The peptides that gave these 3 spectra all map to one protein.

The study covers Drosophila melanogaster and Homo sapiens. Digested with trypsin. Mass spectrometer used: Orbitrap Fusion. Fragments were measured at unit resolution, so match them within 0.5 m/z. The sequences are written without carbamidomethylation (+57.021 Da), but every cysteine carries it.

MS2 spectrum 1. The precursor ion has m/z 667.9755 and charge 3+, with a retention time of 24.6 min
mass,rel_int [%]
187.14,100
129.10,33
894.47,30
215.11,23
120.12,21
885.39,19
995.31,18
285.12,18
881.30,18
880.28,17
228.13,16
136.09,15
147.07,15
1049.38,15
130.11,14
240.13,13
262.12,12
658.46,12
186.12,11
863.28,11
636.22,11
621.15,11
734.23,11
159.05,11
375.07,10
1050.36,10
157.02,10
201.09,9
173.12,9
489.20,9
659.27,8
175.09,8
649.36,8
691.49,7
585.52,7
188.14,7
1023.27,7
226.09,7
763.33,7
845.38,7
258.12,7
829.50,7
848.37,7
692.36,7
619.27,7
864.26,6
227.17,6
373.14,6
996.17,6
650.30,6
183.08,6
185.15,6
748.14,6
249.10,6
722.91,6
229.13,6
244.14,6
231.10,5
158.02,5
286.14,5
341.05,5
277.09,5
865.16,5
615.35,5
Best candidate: TIEFEKCDVDEFNLDK (prob. 99%)
Fragment annotation:
120.12  imm F
129.10  y1-H2O+
147.07  y1+
187.14  a2+
215.11  b2+
244.14  y2-H2O+
262.12  y2+
375.07  y3+
489.20  y4+
636.22  y5+
863.28  y7-NH3+
864.26  y7-NH3+ 13C
880.28  y7+
885.39  y14-H2O++
894.47  y14++
1023.27  b8+

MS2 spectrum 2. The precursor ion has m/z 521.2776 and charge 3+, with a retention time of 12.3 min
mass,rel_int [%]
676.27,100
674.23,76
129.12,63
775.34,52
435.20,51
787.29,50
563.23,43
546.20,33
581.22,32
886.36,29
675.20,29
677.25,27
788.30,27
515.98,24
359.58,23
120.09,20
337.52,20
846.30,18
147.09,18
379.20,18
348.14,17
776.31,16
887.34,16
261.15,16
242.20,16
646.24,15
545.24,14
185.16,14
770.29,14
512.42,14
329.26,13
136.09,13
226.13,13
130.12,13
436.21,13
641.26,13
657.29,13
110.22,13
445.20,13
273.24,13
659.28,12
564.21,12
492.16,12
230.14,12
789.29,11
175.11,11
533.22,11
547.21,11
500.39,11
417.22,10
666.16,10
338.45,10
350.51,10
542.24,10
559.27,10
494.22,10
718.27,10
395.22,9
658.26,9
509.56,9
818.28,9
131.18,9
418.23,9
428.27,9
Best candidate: KTSQNDLVLQSSNK (prob. 99%)
Fragment annotation:
129.12  y1-H2O+
147.09  y1+
230.14  b2+
261.15  y2+
348.14  y3+
417.22  a4+ or y4-H2O+
435.20  y4+
436.21  y4+ 13C
445.20  b4+
500.39  b9++
542.24  b5-NH3+
545.24  y5-H2O+
546.20  y5-NH3+
547.21  y5-NH3+ 13C
559.27  b5+ or y10++
563.23  y5+
646.24  a6+
659.28  y6-NH3+
674.23  b6+
675.20  b6+ 13C
676.27  y6+
677.25  y6+ 13C
775.34  y7+
776.31  y7+ 13C
787.29  b7+
788.30  b7+ 13C
886.36  b8+
887.34  b8+ 13C

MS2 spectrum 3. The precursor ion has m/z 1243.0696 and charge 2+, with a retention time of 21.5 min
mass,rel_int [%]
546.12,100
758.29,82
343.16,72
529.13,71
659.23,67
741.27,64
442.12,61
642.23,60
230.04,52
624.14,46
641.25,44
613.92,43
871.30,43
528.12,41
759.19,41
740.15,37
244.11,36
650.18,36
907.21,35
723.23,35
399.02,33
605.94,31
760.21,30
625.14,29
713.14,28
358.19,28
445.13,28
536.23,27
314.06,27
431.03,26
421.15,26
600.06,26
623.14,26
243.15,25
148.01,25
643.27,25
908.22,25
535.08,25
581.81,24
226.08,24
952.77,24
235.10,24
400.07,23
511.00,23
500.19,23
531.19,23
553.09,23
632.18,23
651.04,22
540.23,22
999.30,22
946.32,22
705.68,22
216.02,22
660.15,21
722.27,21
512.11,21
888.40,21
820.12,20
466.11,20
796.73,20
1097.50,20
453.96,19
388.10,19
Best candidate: TSQNDLVLQSSNKYSGLDNEGSE (prob. 99%)
Fragment annotation:
148.01  y1+
235.10  y2+
421.15  y4+
431.03  b4+
528.12  b5-H2O+
529.13  b5-NH3+
535.08  y5+
546.12  b5+
632.18  y6-H2O+
641.25  b6-H2O+
642.23  b6-NH3+
643.27  b6-NH3+ 13C
650.18  y6+
659.23  b6+
660.15  b6+ 13C
741.27  b7-NH3+
758.29  b7+
759.19  b7+ 13C
820.12  y8+
871.30  b8+
907.21  y9+
908.22  y9+ 13C
999.30  b9+

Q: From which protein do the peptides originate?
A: Eukaryotic initiation factor 4B (eIF4B, Q7PLL3, Drosophila melanogaster).

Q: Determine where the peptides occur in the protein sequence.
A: TIEFEKCDVDEFNLDK (290-305), KTSQNDLVLQSSNK (436-449), TSQNDLVLQSSNKYSGLDNEGSE (437-459).

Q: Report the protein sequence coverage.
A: 40 of 459 amino acid residues (9%).